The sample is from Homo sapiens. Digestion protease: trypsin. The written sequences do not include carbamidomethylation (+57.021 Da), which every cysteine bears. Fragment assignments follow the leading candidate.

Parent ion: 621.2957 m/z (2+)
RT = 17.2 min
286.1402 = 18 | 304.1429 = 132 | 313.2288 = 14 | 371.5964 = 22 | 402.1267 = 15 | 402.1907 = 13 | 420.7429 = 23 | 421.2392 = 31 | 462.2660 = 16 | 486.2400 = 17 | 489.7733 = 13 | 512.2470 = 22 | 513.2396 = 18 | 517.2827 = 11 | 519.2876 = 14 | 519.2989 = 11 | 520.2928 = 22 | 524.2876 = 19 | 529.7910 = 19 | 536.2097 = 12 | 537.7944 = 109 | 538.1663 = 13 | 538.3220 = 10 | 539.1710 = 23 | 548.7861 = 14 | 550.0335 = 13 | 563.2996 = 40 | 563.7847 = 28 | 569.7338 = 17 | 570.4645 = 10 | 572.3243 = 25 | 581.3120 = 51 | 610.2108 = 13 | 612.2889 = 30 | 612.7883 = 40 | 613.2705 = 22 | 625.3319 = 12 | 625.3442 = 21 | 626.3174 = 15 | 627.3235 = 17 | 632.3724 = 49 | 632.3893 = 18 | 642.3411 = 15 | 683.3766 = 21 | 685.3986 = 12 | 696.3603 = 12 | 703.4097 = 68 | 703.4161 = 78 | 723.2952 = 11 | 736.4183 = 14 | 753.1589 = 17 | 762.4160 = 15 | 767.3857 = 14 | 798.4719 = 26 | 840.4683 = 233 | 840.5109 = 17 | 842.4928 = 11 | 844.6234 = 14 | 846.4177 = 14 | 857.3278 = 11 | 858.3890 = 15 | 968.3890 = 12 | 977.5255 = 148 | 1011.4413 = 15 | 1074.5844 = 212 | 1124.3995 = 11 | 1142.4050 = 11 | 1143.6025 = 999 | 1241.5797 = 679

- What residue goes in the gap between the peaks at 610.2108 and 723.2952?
  Measured gap 113.0844 versus residue mass 113.0841: a match to leucine or isoleucine (L/I).

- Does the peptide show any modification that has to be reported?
  Yes, it is modified: phosphorylation on S1.

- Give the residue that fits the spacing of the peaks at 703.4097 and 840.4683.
  The gap comes to 137.0586. The residue that fits is histidine (H), residue mass 137.0589.

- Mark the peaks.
  462.2660 = y4, 519.2876 = y5, 632.3724 = y6, 703.4097 = y7, 840.4683 = y8, 420.7429 = y8 2+, 977.5255 = y9, 1074.5844 = y10, 537.7944 = y10 2+, 539.1710 = b4, 610.2108 = b5, 723.2952 = b6, 685.3986 = y7-H2O, 304.1429 = b3-H3PO4, 612.2889 = parent-H2O 2+, 1241.5797 = parent, 612.7883 = parent-H2O 2+ isotope

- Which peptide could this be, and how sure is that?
  S[+79.9663]PHHALGLSSR [confident, 99%]

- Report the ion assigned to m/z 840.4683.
  The ion observed at m/z 840.4683 is y8. It represents the last 8 residues (HALGLSSR), charge 1+.